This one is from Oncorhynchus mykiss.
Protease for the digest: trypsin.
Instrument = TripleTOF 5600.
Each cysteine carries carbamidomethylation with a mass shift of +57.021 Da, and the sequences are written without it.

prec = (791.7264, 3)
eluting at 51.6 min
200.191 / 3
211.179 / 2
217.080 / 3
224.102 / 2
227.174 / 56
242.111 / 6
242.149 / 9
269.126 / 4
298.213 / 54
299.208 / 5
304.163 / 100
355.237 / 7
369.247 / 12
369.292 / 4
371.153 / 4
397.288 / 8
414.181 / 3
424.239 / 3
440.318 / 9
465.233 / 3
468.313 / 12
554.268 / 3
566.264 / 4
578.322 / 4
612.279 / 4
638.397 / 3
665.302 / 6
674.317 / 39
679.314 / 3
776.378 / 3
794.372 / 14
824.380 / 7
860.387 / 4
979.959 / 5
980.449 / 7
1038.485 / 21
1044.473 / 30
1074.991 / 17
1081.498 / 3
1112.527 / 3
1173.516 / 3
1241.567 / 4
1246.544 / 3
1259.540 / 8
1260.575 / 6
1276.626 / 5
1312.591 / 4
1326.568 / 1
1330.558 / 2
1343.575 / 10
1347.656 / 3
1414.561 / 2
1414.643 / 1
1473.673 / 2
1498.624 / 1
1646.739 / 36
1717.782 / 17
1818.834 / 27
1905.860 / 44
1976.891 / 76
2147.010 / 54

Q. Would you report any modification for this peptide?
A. Nope.

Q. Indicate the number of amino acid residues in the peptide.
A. It has 22 residues.

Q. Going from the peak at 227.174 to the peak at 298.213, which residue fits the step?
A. The residue mass of alanine (A) is 71.037, which matches the gap of 71.039.

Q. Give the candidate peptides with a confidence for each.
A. LLAVASTAPSDAPNRDEVFDER
Certainty: 0.99
Other possibilities: n/a

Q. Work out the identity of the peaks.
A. 304.163 y_2, 566.264 y_4, 794.372 y_6, 674.317 y_11^2, 1646.739 y_14, 1717.782 y_15, 1818.834 y_16, 1905.860 y_17, 1976.891 y_18, 1038.485 y_19^2, 2147.010 y_20, 227.174 b_2, 298.213 b_3, 397.288 b_4, 468.313 b_5, 665.302 y_11-H2O^2, 979.959 y_18-H2O^2, 980.449 y_18-NH3^2, 638.397 b_7-H2O, 242.149 internal AVA, 355.237 internal LAVA, 612.279 internal PNRDE

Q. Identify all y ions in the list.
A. y2, y4, y6, y11, y14, y15, y16, y17, y18, y19 and y20.

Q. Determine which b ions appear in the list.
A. b2, b3, b4 and b5.

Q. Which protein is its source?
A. Vinculin (A0A8C7VBY2), residues 608 to 629; number of other genes with the same peptide: 5.

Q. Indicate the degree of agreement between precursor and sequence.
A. Expected m/z 791.7275; deviation -1.5 ppm.